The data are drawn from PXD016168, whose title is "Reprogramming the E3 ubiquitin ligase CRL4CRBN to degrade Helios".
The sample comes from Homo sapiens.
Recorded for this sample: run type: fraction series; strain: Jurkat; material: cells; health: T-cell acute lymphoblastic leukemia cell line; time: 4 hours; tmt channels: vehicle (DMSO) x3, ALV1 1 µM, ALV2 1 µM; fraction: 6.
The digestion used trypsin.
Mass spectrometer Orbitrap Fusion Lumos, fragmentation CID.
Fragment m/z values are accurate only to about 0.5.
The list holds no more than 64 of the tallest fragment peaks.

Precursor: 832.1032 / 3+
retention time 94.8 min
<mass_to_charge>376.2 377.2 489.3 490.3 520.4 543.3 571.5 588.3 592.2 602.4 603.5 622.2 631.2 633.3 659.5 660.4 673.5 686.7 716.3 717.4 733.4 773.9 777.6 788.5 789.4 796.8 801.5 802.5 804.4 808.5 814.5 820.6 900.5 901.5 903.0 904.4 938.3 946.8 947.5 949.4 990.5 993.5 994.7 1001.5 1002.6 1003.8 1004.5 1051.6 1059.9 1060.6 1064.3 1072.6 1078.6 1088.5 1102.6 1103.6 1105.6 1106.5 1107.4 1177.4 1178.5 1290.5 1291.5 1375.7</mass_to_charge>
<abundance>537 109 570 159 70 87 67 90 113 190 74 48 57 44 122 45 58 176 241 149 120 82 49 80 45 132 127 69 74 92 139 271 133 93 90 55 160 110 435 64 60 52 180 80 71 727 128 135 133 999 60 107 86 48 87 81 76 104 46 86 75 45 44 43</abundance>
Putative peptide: (tmt)-SAAEAGIATTGTEDSDDALLK(tmt)
Estimated probability: 99%
Mods: a TMT 6/10/11-plex tag on the N-terminus and a TMT 6/10/11-plex tag on K21 | Precursor error: +1.0 ppm | Matched intensity: 47% | Bond coverage: 13 of 20 | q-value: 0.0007 | Specificity: one end was not made by the enzyme | Residues whose order the peaks leave open: S1-E4, A5-G6, I7-A8, G11-E13
Interpreted peaks: 376.2 [y1], 489.3 [y2], 602.4 [y3], 673.5 [y4], 788.5 [y5], 990.5 [y7], 1105.6 [y8], 588.3 [b4], 716.3 [b6], 900.5 [b8], 1001.5 [b9], 1102.6 [b10], 796.8 [b15²⁺], 946.8 [b18²⁺], 1003.8 [b19²⁺], 1059.9 [b20²⁺], 1088.5 [y8-NH3], 1375.7 [y11-NH3], 571.5 [b11-H2O²⁺], 994.7 [b19-H2O²⁺], 659.5 [y10-H2O²⁺ or b5], 377.2 [y1 13C], 490.3 [y2 13C], 603.5 [y3 13C], 789.4 [y5 13C], 901.5 [b8 13C]